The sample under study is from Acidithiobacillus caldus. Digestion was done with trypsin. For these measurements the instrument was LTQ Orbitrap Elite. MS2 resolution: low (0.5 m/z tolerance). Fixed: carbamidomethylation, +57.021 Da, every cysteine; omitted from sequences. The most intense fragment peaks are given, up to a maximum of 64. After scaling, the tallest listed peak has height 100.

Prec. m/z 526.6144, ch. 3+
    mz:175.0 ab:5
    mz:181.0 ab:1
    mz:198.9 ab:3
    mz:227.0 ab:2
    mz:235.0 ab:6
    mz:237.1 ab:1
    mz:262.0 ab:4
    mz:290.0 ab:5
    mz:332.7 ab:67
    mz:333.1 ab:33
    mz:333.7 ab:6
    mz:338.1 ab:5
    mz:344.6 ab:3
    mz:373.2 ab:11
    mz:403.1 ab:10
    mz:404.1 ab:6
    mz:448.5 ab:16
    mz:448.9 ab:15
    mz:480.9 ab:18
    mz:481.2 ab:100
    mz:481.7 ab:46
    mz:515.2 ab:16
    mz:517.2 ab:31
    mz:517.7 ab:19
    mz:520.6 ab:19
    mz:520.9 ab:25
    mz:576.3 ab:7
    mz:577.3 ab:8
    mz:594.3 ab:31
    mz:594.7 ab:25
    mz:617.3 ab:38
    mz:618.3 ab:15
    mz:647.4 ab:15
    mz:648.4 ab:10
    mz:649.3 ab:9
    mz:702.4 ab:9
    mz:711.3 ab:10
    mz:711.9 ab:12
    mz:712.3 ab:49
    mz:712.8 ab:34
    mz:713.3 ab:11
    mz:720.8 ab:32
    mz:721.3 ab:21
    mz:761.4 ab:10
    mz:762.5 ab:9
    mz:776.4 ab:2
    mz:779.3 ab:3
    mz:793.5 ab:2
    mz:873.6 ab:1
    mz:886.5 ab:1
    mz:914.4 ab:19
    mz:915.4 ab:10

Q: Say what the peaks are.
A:
* 175.0 = y1 +R
* 338.1 = y2 +Y
* 332.7 = y5++ +IGR
* 793.5 = y6 +E
* 481.7 = y8++ +AP
* 594.3 = y10++ +PE
* 720.8 = y12++ +PR
* 235.0 = b2 +HP
* 617.3 = b5 +RPE
* 344.6 = b6++ +A
* 914.4 = b8 +PE
* 702.4 = b12++
* 647.4 = y5-NH3
* 776.4 = y6-NH3
* 711.9 = y12-H2O++
* 373.2 = b3-H2O
* 448.9 = b8-H2O++ or y11+++
* 520.9 = p-H2O+++
* 618.3 = b5 M+1
* 915.4 = b8 M+1

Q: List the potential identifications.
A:
* HPRPEAPEIGRYR (prob. 0.99)

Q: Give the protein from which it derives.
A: Uncharacterized protein (BAE27_07920, A0A1E7YMT3), residues 126 to 138.

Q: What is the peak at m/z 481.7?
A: That's y8++ at m/z 481.7, in other words the last 8 residues (APEIGRYR), charge 2+.

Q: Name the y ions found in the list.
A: y1, y2, y5, y6, y8, y10 and y12.

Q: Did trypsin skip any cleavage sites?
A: The sequence shows 1: after R11.